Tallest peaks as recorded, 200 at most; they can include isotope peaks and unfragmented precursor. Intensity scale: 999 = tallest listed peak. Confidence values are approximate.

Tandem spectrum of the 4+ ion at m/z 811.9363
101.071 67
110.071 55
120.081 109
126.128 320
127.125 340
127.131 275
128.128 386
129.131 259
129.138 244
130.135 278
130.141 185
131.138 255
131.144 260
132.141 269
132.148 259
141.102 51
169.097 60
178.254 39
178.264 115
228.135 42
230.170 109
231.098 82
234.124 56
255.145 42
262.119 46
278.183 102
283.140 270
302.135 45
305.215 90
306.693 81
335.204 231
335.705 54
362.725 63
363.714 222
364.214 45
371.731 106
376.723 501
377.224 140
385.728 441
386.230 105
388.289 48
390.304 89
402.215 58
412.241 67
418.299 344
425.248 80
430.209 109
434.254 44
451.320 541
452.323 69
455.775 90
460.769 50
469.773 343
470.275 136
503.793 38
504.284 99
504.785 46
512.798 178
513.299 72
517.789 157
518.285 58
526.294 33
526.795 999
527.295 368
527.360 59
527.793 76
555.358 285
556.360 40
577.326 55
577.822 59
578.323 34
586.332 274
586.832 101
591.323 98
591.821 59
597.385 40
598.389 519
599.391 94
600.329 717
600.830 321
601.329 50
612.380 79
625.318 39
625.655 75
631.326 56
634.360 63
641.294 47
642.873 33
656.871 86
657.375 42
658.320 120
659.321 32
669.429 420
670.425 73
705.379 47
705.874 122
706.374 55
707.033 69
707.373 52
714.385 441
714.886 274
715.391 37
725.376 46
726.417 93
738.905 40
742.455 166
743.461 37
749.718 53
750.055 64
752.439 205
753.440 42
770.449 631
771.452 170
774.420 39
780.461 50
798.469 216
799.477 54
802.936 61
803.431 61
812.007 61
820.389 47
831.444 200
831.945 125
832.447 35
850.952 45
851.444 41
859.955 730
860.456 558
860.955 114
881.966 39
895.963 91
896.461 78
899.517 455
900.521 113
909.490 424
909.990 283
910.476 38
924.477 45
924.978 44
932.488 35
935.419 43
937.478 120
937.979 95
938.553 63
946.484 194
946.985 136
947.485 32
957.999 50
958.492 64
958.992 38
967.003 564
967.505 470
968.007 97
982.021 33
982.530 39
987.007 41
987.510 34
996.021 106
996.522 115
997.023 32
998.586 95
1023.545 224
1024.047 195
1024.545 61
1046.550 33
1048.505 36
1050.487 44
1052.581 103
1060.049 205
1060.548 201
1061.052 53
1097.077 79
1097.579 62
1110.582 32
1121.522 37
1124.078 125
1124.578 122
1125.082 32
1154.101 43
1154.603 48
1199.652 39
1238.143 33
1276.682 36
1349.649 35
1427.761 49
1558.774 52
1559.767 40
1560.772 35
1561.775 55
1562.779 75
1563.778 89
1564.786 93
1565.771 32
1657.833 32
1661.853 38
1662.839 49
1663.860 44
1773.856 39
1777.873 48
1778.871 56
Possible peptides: unassigned

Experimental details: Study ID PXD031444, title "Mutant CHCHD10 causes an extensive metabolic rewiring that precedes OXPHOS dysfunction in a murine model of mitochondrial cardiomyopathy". The sample comes from Mus musculus. Digestion was done with trypsin. Tandem mass spectra were obtained on Orbitrap Fusion Lumos by means of HCD fragmentation.